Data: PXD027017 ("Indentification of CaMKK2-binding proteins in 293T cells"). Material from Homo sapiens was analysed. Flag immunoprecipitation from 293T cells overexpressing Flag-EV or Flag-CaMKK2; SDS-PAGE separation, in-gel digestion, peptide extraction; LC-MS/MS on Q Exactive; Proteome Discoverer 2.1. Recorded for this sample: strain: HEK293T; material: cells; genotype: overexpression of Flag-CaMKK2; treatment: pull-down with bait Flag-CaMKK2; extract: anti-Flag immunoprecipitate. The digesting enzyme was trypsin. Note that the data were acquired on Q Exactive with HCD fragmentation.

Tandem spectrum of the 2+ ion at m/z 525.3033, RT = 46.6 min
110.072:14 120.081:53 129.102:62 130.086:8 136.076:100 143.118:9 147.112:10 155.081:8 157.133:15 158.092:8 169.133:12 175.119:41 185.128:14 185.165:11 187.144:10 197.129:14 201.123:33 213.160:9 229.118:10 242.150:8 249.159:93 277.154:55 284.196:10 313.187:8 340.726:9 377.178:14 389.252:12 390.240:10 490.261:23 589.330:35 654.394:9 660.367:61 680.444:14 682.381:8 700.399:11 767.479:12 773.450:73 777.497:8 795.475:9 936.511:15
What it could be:
1. LYLAVLSDR [0.99]
Theoretical neutral mass: 1048.5917 Da
Share of listed intensity explained: 66%
Bonds covered: 7 of 8
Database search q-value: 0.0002
Neutral mass: 1048.592 Da
Assignments:
- 136.076: imm. Y
- 157.133: int(LA-CO)
- 158.092: y1-NH3
- 175.119: y1
- 185.128: int(LA)
- 185.165: int(VL-CO)
- 201.123: int(LS)
- 213.160: int(VL)
- 249.159: a2
- 277.154: b2
- 284.196: int(LAV)
- 377.178: y3
- 390.240: b3
- 490.261: y4
- 589.330: y5
- 660.367: y6
- 773.450: y7
- 936.511: y8